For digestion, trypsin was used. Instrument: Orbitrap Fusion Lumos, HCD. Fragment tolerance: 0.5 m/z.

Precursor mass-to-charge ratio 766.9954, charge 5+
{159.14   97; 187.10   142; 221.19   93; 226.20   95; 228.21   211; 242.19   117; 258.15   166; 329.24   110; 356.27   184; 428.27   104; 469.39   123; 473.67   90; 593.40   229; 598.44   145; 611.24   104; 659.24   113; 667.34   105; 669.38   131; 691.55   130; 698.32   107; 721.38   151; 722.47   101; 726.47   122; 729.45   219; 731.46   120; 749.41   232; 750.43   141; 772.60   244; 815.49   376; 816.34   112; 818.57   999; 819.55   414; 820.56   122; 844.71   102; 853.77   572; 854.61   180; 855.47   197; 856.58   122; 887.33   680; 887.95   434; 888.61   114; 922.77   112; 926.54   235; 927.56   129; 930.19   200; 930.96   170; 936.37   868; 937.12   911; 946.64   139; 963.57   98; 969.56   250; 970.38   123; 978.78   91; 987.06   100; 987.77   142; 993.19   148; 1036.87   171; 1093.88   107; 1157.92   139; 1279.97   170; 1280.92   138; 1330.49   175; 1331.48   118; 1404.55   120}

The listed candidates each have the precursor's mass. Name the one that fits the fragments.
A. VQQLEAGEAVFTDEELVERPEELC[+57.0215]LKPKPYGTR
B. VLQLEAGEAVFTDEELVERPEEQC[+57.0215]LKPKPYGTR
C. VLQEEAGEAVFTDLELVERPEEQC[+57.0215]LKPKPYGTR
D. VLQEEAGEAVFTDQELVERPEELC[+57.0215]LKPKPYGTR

A fits best. The b and y ions that match come to 30 for A, 8 for B, 8 for C and 16 for D.

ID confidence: 0.99
Peak identities: 593.40 y5, 721.38 y6, 818.57 y7, 946.64 y8, 731.46 y12++, 844.71 y14++, 922.77 y15++, 987.06 y16++, 1036.87 y17++, 691.55 y17+++, 729.45 y18+++, 1157.92 y19++, 815.49 y20+++, 1279.97 y21++, 853.77 y21+++, 1330.49 y22++, 887.33 y22+++, 936.37 y23+++, 969.56 y24+++, 993.19 y25+++, 228.21 b2, 356.27 b3, 469.39 b4, 598.44 b5, 669.38 b6, 726.47 b7, 855.47 b8, 926.54 b9, 930.19 b17++, 819.55 y7 iso1, 856.58 b8 iso1, 927.56 b9 iso1